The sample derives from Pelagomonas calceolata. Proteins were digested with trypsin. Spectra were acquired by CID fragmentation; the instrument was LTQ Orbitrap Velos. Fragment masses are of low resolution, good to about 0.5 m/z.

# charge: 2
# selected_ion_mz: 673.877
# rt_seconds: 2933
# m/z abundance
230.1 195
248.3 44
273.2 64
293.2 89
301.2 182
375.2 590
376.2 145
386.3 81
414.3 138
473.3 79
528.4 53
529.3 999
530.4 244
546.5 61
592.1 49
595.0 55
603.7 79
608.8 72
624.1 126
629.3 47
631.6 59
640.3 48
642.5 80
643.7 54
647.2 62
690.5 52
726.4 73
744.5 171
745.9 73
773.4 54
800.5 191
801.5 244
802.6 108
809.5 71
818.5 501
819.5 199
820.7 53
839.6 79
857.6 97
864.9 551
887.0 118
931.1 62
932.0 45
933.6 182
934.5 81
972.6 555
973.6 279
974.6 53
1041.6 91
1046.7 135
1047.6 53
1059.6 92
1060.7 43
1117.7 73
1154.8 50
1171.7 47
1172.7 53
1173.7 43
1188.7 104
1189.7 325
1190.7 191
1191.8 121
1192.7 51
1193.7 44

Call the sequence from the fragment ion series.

Precursor at m/z 673.877 and 2+, hence neutral mass 1345.739 Da.

Take water plus a proton (19.018) as the start and read the y series from the C-terminus:
y? 375.2: +356.2 = a gap of unknown composition
y? 690.5: +315.3 = a gap (could be E + W, in either order)
y? 818.5: +128.0 = Q
y? 933.6: +115.1 = D
y? 1046.7: +113.1 = L/I
How far from the last y ion to MH+? 300.0 = A with the terminal +229.16

b series (read from the N-terminus; start 1.007, a proton):
b1 301.2: +300.2 = A with the terminal +229.16
b2 414.3: +113.1 = L/I
b3 529.3: +115.0 = D
b5 744.5: +215.2 = a gap (could be N + T, or Q + S, in either order)
b6 857.6: +113.1 = L/I
b7 972.6: +115.0 = D
b8 1059.6: +87.0 = S
b9 1172.7: +113.1 = L/I
From the last b ion to the whole peptide (MH+, less water): 156.0 = R

From b 744.5, y 690.5 and the neutral mass: 87.2 = S

Peptide match [+229.1629]-AIDQSIDSIR; calc. mass 1345.740 Da. The steps do not tell L from I, so the letters chosen there are not shown by the ladders.

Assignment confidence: secure
Explained peaks:
* 273.2 = a1
* 293.2 = y5-H2O^2
* 301.2 = b1
* 375.2 = y3
* 376.2 = y3+i
* 386.3 = a2
* 414.3 = b2
* 473.3 = y4-NH3
* 529.3 = b3
* 530.4 = b3+i
* 629.3 = a4
* 640.3 = b4-NH3
* 690.5 = y6
* 726.4 = b5-H2O
* 744.5 = b5
* 800.5 = y7-H2O
* 801.5 = y7-NH3
* 802.6 = y7-NH3+i
* 818.5 = y7
* 819.5 = y7+i
* 839.6 = b6-H2O
* 857.6 = b6
* 933.6 = y8
* 934.5 = y8+i
* 972.6 = b7
* 973.6 = b7+i
* 1041.6 = b8-H2O
* 1046.7 = y9
* 1047.6 = y9+i
* 1059.6 = b8
* 1060.7 = b8+i
* 1154.8 = b9-H2O
* 1172.7 = b9
* 1173.7 = b9+i